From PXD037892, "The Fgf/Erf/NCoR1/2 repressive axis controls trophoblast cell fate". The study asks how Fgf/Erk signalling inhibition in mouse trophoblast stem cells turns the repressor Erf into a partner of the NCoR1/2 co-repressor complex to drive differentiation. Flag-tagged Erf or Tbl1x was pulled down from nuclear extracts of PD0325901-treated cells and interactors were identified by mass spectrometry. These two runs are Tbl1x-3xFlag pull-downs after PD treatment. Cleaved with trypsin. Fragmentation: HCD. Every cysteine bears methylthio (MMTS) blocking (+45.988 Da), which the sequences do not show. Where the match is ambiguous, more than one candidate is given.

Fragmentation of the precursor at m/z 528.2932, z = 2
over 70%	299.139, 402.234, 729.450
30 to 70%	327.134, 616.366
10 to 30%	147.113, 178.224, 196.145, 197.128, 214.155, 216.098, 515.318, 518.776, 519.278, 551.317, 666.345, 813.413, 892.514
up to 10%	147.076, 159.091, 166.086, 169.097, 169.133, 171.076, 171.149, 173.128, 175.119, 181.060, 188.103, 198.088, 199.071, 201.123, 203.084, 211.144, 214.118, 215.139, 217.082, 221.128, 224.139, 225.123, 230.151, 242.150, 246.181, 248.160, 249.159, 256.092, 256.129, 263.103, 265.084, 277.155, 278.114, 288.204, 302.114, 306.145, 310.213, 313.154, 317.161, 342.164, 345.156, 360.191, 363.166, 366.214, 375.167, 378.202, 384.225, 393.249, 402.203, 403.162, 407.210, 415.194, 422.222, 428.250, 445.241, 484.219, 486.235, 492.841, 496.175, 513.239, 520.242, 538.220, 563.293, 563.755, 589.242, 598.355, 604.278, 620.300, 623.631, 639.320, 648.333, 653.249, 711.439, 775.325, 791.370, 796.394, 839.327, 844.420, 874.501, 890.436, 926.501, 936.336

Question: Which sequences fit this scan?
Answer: YYLTLPGTK
Probability: 0.99

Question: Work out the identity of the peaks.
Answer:
a2	299.139
y7	729.450
y4	402.234
b2	327.134
y6	616.366
y8	892.514
LT-H2O internal	197.128
y5	515.318
y1	147.113
y7-H2O	711.439
y4-H2O	384.225
y5-H2O²⁺	249.159
LT internal	215.139
PGT internal	256.129
LP internal	211.144
YL internal	277.155
y8-H2O	874.501
y6-H2O	598.355
y2-H2O	230.151
YLT-H2O internal	360.191
YLT internal	378.202
y2	248.160

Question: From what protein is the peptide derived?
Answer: Dedicator of cytokinesis protein 5 (Dock5, B2RY04), residues 584 to 592.

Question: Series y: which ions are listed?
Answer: y1, y2, y4, y5, y6, y7 and y8.

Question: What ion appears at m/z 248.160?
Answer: mz=248.160; ion=y2; description=the last 2 residues (TK), charge 1+

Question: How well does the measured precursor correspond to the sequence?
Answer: +1.8 ppm, based on a calculated m/z of 528.2922.